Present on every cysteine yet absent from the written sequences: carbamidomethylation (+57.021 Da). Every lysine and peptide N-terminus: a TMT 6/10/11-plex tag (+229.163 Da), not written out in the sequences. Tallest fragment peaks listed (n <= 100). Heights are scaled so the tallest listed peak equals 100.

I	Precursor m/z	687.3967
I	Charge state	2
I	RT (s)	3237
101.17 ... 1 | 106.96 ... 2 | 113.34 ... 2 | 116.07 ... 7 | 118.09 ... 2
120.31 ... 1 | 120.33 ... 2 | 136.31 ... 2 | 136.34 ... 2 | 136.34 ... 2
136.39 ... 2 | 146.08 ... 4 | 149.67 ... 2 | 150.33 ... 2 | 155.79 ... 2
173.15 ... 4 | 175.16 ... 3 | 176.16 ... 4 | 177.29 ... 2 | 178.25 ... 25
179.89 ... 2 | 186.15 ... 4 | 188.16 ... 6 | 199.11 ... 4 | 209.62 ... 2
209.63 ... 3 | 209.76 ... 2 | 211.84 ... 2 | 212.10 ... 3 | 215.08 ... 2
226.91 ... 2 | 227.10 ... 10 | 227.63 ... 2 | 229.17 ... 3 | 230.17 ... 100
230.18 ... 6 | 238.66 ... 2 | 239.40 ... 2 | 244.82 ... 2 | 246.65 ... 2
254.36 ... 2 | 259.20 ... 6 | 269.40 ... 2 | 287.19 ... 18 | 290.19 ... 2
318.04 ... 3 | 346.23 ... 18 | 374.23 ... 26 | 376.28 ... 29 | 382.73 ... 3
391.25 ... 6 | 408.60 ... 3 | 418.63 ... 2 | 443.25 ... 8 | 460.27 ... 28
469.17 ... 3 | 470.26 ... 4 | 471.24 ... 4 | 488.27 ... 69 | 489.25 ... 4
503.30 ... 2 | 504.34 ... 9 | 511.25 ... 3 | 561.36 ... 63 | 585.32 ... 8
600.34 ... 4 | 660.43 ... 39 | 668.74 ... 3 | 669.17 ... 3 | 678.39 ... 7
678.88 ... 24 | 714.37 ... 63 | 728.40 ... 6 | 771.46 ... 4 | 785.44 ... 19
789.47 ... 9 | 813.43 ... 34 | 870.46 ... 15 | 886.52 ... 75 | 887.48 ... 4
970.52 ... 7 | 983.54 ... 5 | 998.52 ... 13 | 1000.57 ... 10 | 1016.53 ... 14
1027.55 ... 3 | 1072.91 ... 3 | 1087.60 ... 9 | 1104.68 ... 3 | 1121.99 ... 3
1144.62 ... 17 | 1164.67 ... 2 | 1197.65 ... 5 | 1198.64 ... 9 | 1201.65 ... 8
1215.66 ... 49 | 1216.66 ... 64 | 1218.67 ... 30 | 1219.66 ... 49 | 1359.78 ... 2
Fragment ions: y1 = 376.28 | y2 = 504.34 | y3 = 561.36 | y4 = 660.43 | y5 = 789.47 | y6 = 886.52 | y7 = 1000.57 | y8 = 1087.60 | b1 = 287.19 | b2 = 374.23 | b3 = 488.27 | b4 = 585.32 | b5 = 714.37 | b6 = 813.43 | b7 = 870.46 | b8 = 998.52 | y5-18 = 771.46 | y7-17 = 983.54 | b3-18 = 470.26 | b3-17 = 471.24 | a1 = 259.20 | a2 = 346.23 | a3 = 460.27 | a6 = 785.44 | a8 = 970.52 | p-18^2 = 678.39 | p-17^2 = 678.88 | int. PE-28 = 199.11 | int. NP = 212.10 | int. PE = 227.10 | int. PEVGQ = 511.25 | whole tag = 230.17
Best match: GSNPEVGQK (confident)
Chemical formula: C53[13C]8H102N14[15N]2O19
Explained intensity: 62%
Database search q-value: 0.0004
Source protein: Flagellar motor switch protein FliG (Dhaf_4149, B8FTR5)
Location: 266-274
Organism: Desulfitobacterium hafniense
Stretches of unproven order: none

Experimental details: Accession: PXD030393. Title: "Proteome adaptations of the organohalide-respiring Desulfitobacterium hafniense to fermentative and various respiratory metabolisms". The sample comes from Desulfitobacterium hafniense DCB-2. The sample: strain: DCB-2; material: cells; extract: OFF-Gel peptide fraction; fraction: 06. The protein sample was treated with trypsin for digestion. Tandem mass spectra were obtained on Orbitrap Fusion Lumos by means of HCD fragmentation.